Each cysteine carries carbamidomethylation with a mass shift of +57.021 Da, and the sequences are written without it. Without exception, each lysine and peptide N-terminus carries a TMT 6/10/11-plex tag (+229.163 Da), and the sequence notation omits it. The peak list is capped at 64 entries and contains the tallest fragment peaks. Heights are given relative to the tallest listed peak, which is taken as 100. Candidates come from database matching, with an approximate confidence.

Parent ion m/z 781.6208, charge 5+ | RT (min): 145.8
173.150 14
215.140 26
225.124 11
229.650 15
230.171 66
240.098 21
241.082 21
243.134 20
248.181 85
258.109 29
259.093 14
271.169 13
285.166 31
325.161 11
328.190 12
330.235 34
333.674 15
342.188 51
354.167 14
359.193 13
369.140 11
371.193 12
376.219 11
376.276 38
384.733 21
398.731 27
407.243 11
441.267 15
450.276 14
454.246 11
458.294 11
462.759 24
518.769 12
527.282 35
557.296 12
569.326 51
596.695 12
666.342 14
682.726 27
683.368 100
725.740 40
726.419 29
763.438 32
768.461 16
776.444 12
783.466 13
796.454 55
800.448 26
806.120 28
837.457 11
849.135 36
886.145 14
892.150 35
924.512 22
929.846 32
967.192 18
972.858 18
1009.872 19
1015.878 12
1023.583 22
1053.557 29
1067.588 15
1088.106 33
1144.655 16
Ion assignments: 230.171 is whole tag | 371.193 is internal IQE | 376.276 is y1 | 441.267 is b2-CH4SO | 569.326 is b3-CH4SO | 596.695 is y11 3+ | 682.726 is y13 3+ | 683.368 is b4-CH4SO | 725.740 is y14 3+ | 763.438 is y15 3+ | 796.454 is b5-CH4SO | 806.120 is y16 3+ | 849.135 is y17 3+ | 892.150 is y18 3+ | 924.512 is b6-CH4SO | 929.846 is y19 3+ | 972.858 is y20 3+ | 1023.583 is y13 2+ | 1053.557 is b7-CH4SO | 1088.106 is y14 2+ | 1144.655 is y15 2+
Ranked matches:
1. M[+15.9949]QQNIQELEEQLEEEESARQKLQLEK | probable
PTMs: oxidation on M1
Chemical formula: C157[13C]12H282N41[15N]3O58S
Calculated mass: 3903.0504 Da
Cleavages seen: 10 of 25
Order taken from the database: M1-Q6, E16-E25

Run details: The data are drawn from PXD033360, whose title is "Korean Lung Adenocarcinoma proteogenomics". Sample source (organism): Homo sapiens. Experimental condition: material: lung tissue; clinical group: never-smoker lung adenocarcinoma without EGFR or ALK alteration; extract: tryptic peptides, high-pH reversed-phase fraction, global proteome; fraction: 1. Enzyme: trypsin. Acquisition: HCD on Q Exactive.